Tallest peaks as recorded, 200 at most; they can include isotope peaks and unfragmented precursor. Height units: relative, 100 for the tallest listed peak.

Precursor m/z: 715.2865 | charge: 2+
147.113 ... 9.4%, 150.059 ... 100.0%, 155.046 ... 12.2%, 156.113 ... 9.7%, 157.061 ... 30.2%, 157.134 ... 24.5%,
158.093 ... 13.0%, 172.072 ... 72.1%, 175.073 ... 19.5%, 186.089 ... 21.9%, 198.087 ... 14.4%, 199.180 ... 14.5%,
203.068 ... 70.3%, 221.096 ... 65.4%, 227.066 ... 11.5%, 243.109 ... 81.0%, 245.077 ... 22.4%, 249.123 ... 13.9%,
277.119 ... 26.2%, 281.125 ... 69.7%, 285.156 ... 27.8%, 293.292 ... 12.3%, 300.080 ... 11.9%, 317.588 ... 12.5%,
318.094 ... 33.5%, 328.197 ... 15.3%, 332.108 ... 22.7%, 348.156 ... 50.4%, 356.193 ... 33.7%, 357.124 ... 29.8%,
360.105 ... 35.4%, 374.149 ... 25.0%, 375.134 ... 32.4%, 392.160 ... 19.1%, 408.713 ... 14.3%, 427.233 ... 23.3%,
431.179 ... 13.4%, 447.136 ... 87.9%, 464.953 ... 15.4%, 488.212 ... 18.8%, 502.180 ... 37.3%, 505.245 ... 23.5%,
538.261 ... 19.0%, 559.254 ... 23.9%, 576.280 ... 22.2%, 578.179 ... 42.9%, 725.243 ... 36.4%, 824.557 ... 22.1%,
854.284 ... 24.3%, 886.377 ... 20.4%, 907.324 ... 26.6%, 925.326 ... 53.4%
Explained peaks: [(150.059, "y(1) +M"), (221.096, "y(2) +A"), (392.160, "y(4) +GN"), (505.245, "y(5) +I"), (576.280, "y(6) +A"), (203.068, "b(2) +SD"), (332.108, "b(3) +E"), (447.136, "b(4) +D"), (578.179, "b(5) +M"), (725.243, "b(6) +F"), (854.284, "b(7) +E"), (925.326, "b(8) +A"), (374.149, "y(4)-H2O"), (375.134, "y(4)-NH3"), (488.212, "y(5)-NH3"), (559.254, "y(6)-NH3"), (907.324, "b(8)-H2O"), (175.073, "a(2)"), (158.093, "int(NA-CO)"), (172.072, "int(GN)"), (186.089, "int(NA)"), (227.066, "int(DE-H2O)"), (243.109, "int(GNA)"), (245.077, "int(DE)"), (249.123, "int(FE-CO)"), (277.119, "int(FE)"), (285.156, "int(IGN)"), (348.156, "int(FEA)"), (356.193, "int(AIGN)"), (360.105, "int(DED)")]
Hits:
1. SDEDMFEAIGNAM	0.99
Modified residues: none | Error: +3.3 ppm | Share of listed intensity explained: 71% | Bonds covered: 10 of 12 | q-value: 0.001 | From protein: Probable alpha,alpha-trehalose-phosphate synthase [UDP-forming] 7 (TPS7, Q9LMI0) | Protein's organism: Arabidopsis thaliana | Measured neutral mass: 1428.558 Da | Peptide ends: one end was not made by the enzyme | Residues the ladder does not order: S1-D2, G10-N11

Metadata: Species of origin: Arabidopsis thaliana. Protease for the digest: trypsin.